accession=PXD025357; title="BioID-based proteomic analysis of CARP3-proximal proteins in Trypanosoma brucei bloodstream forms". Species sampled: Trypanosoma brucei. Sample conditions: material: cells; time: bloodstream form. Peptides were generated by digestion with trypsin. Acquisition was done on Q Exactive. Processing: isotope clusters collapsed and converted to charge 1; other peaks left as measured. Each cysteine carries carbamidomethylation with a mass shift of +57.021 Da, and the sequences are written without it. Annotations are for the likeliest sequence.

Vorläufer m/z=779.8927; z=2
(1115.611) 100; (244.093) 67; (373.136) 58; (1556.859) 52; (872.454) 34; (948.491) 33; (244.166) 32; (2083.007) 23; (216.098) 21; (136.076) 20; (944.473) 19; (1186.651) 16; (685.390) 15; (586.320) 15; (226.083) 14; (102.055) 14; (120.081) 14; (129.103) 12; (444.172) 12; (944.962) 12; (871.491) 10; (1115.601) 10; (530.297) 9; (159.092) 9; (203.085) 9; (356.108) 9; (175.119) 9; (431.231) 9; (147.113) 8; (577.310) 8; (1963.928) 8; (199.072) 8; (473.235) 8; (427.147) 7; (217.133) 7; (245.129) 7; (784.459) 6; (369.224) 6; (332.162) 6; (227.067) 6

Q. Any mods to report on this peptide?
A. None.

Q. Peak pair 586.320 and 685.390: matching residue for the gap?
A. The distance between the peaks is 99.070, which fits the residue mass of valine (V), 99.068.

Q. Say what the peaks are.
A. y1 147.113 | y2 244.166 | y4 473.235 | y5 586.320 | y6 685.390 | y7 784.459 | y8 871.491 | y10 1115.611 | y11 1186.651 | b2 244.093 | b3 373.136 | b4 444.172 | y1-18 129.103 | b2-18 226.083 | b2-17 227.067 | b3-17 356.108 | b4-17 427.147 | a2 216.098 | PF-28 internal 217.133 | PF internal 245.129 | PFS internal 332.162 | PFSV internal 431.231 | PFSVV internal 530.297 | immonium E 102.055 | immonium F 120.081

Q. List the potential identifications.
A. {"NEEAPFSVVLNDPK": 0.99}

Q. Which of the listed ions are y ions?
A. y1, y2, y4, y5, y6, y7, y8, y10 and y11.

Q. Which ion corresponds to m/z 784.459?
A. At m/z 784.459 the ion is y7, which denotes the last 7 residues (VVLNDPK), charge 1+.

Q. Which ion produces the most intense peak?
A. Peak at m/z 1115.611, assigned y10: the last 10 residues (PFSVVLNDPK), charge 1+.

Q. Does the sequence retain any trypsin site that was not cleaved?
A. None present.